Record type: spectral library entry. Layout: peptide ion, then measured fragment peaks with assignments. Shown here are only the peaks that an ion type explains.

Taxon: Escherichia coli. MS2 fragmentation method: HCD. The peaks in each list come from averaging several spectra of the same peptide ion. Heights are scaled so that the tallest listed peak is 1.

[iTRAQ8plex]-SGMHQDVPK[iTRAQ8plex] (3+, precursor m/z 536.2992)
101.07=0.07 Q immonium
110.07=1.00 H immonium
244.09=0.06 int. QD
266.13=0.03 int. HQ
274.69=0.07 y2(2+)
305.21=0.05 tag ion
359.19=0.10 b4(2+)
381.15=0.05 int. HQD
392.24=0.04 b1
423.22=0.09 b5(2+)
431.25=0.03 b2-H2O
449.27=0.16 b2
451.32=0.15 y1
471.73=0.03 b6-H2O(2+)
472.22=0.08 b6-NH3(2+)
480.73=0.40 b6(2+)
548.37=0.33 y2
552.31=0.11 a3
580.31=0.26 b3
647.44=0.03 y3
689.37=0.04 a4
717.37=0.07 b4
960.45=0.03 b6
Probability: 0.99

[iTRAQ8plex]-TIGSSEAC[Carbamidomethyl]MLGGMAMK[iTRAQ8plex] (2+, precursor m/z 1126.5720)
104.05=0.29 M immonium
133.04=0.06 C(cam) immonium
305.21=0.37 tag ion
406.26=0.97 b1
451.32=1.00 y1
491.35=0.16 a2
501.33=0.27 b2-H2O
519.34=0.55 b2
576.37=0.29 b3
582.36=0.37 y2
645.39=0.07 b4-H2O
653.40=0.39 y3
750.43=0.14 b5
784.44=0.08 y4
841.46=0.17 y5
851.48=0.07 a6
861.46=0.12 b6-H2O
879.48=0.35 b6
898.48=0.47 y6
950.52=0.34 b7
1011.57=0.18 y7
1110.54=0.40 b8
1142.59=0.08 y8
1241.58=0.36 b9
1354.66=0.21 b10
1373.65=0.12 y10
1411.67=0.12 b11
1468.70=0.19 b12
1599.72=0.11 b13
1670.76=0.13 b14
1733.79=0.13 y14
1734.77=0.15 y14 iso1
1801.79=0.09 b15
1846.86=0.08 y15
Probability: 0.99